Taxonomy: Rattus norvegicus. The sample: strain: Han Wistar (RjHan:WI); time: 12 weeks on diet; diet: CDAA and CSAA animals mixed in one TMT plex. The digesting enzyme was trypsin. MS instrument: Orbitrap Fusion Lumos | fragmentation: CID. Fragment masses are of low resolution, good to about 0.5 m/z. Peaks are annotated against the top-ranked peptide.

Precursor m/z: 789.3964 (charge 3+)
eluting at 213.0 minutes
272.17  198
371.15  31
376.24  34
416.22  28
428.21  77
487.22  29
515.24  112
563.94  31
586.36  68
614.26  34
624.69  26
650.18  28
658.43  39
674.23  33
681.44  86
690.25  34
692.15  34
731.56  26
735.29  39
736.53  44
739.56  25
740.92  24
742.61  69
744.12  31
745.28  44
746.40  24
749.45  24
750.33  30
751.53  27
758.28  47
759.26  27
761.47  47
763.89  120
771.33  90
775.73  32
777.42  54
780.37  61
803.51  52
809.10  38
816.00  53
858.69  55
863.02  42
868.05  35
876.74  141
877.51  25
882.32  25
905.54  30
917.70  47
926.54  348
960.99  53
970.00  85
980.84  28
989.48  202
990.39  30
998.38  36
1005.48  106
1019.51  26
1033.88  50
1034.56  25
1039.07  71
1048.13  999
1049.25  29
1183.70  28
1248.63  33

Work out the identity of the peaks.
y(2) +PR	272.17
y(3) +V	371.15
y(4) +G	428.21
y(5) +S	515.24
y(6) +V	614.26
y(7) +F	761.47
y(9) +ED	1005.48
b(2) +(tmt)-SV	416.22
b(3) +A	487.22
b(4) +V	586.36
b(7) +GDF	905.54
b(8) +N	1019.51
b(11) +GDG	1248.63
b(12)^2 +I	681.44
b(14)^2 +ED	803.51
b(15)^2 +F	876.74
b(16)^2 +V	926.54
b(17)^2 +S	970.00
b(19)^2 +GV	1048.13
b(18)-18^2	989.48

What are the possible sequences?
1) (tmt)-SVAVGDFNGDGIEDFVSGVPR, very strong, 99%

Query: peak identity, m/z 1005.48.
The ion observed at m/z 1005.48 is y(9). It represents the last 9 residues (EDFVSGVPR), charge 1+.

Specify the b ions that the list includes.
b2, b3, b4, b7, b8, b11, b12, b14, b15, b16, b17 and b19.